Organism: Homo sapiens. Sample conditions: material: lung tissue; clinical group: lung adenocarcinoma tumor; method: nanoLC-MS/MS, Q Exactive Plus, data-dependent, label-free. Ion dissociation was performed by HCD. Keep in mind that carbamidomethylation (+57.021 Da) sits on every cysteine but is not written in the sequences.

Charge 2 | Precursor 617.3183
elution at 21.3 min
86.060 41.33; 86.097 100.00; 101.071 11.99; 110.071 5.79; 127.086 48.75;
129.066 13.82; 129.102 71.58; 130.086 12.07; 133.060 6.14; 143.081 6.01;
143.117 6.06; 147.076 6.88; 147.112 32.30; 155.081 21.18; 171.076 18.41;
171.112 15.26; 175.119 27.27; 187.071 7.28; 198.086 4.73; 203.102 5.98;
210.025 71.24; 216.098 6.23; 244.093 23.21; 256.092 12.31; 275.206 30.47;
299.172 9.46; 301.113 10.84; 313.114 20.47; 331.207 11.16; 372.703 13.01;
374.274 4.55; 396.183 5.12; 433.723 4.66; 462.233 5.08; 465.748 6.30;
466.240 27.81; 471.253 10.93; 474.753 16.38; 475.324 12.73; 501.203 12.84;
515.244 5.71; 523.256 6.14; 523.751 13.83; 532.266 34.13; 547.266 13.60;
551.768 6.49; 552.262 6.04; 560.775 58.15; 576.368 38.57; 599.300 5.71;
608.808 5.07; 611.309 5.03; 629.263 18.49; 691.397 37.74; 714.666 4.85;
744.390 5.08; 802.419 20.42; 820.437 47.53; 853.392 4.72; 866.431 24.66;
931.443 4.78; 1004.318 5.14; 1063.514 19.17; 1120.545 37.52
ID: IGDQEDTTVKK [0.99]
PTMs: none
Molecular formula: C51H88N14O21
Error: -2.3 ppm
Explained intensity: 60%
Taxon: Homo sapiens
Peak labels: y1 at 147.11 | y2 at 275.21 | y3 at 374.27 | y4 at 475.32 | y5 at 576.37 | y6 at 691.40 | y7 at 820.44 | y8^2+ at 474.75 | y9 at 1063.51 | y9^2+ at 532.27 | y10 at 1120.55 | y10^2+ at 560.78 | b2 at 171.11 | y1-18 at 129.10 | y1-17 at 130.09 | y7-18 at 802.42 | y8-18^2+ at 465.75 | y8-17^2+ at 466.24 | y9-18^2+ at 523.26 | y9-17^2+ at 523.75 | y10-18^2+ at 551.77 | y10-17^2+ at 552.26 | b4-18 at 396.18 | a2 at 143.12 | precursor-17^2+ at 608.81 | int. TT at 203.10 | int. DQ-28 at 216.10 | int. DQ at 244.09 | int. GDQ at 301.11 | imm. L/I at 86.10 | imm. Q at 101.07